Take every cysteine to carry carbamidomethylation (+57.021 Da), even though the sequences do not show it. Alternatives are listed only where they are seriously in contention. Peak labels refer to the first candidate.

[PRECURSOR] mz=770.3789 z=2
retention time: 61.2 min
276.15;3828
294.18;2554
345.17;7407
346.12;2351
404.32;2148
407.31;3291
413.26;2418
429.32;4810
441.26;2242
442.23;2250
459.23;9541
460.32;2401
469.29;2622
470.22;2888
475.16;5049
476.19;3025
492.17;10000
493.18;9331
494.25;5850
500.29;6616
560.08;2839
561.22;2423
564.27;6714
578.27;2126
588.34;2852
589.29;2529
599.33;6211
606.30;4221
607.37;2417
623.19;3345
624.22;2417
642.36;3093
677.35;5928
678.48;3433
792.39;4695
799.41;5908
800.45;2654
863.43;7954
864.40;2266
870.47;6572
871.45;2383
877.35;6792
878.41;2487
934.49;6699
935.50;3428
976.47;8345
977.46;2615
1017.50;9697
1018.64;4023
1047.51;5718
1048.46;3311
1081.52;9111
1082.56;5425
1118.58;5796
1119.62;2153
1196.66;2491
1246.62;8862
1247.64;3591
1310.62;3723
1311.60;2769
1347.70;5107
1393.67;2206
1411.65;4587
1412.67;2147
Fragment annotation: y2 +M[+15.9949]K (294.18), y5 +AAQ (564.27), y7 +EV (792.39), y8 +A (863.43), y9 +A (934.49), y10 +F (1081.52), y11 +D (1196.66), y12 +N (1310.62), y13 +T (1411.65), b4 (459.23), b5 +F (606.30), b6 +A (677.35), b8 +AE (877.35), b9 +V (976.47), b10 +A (1047.51), b11 +A (1118.58), b12 +Q (1246.62), b13 +M[+15.9949] (1393.67), y2-H2O (276.15), y4-H2O (475.16), b4-H2O (441.26), b4-NH3 (442.23), b5-H2O (588.34), a5 (578.27), b4 13C (460.32), b6 13C (678.48), y8 13C (864.40), b8 13C (878.41), y9 13C (935.50), b9 13C (977.46), b10 13C (1048.46), y10 13C (1082.56), b11 13C (1119.62), b12 13C (1247.64), y12 13C (1311.60), y13 13C (1412.67)
Match: KTNDFAAEVAAQM[+15.9949]K (prob. 0.99)
PTMs: oxidation on M13
Elemental formula: C65H106N18O23S
Matched intensity: 56%
Backbone bonds with an ion: 13 of 13
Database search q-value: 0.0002
Protein match: Elongation factor Ts (tsf, P61331)
Position in protein: 293-306
Taxon: Bdellovibrio bacteriovorus
Neutral mass: 1538.743 Da
Residues whose order the peaks leave open: none

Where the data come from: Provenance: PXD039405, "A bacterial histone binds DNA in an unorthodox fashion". Sample details: organism: Bdellovibrio bacteriovorus; material: cells; extract: sucrose gradient top fraction (soluble cytosolic proteins); method: LTQ Orbitrap Velos, CID, 120 min stepped gradient. The proteins were cleaved with trypsin. Fragmented by CID. Low-resolution MS/MS; allow 0.5 m/z on fragment masses.